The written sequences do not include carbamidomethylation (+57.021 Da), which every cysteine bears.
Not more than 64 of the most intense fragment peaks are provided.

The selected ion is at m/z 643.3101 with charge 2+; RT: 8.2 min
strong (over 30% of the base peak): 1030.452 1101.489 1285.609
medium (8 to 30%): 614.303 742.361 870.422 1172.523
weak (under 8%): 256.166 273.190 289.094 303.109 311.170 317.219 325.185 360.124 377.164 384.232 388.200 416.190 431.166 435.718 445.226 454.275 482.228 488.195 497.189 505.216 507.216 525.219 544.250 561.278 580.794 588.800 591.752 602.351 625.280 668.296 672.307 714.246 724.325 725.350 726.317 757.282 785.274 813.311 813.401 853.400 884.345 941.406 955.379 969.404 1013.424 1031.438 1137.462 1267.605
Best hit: LAACGAQCHVAK (very high)
Mods: only the fixed ones
Formula: C52H88N18O16S2
Calculated monoisotopic mass: 1284.6067 Da
Precursor error: -0.8 ppm
Bonds covered: 9 of 11
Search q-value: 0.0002
Source protein: Large ribosomal subunit protein uL10 (rplJ, B2UQY4)
Organism: Akkermansia muciniphila
Precursor neutral mass: 1284.606 Da
Order not shown by the fragments: V10-K12
Fragment ions:
ion	m/z
precursor	1285.61
y10	1101.49
y9	1030.45
y8	870.42
y11	1172.52
y5	614.30
y6	742.36
y4	454.28
y7	813.40
y9-NH3++	507.22
int(QCHV)	525.22
a4	388.20
b4	416.19
b6	544.25
b3	256.17
y8++	435.72
y8-NH3	853.40
y9-NH3	1013.42
a9	941.41
int(AQCH)	497.19
int(QC)	289.09
y6-NH3	725.35
y3	317.22
b7	672.31
int(AAC)	303.11
b9	969.40

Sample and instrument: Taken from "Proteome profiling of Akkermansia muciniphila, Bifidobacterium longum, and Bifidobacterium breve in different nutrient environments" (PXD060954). The sample originates from Akkermansia muciniphila ATCC BAA-835. Conditions of this sample: strain: ATCC BAA-835; treatment: monoculture; medium: BHI base medium; material: cell pellet; time: 24 h. Protein digestion was performed with trypsin. Analysis was carried out on timsTOF Pro.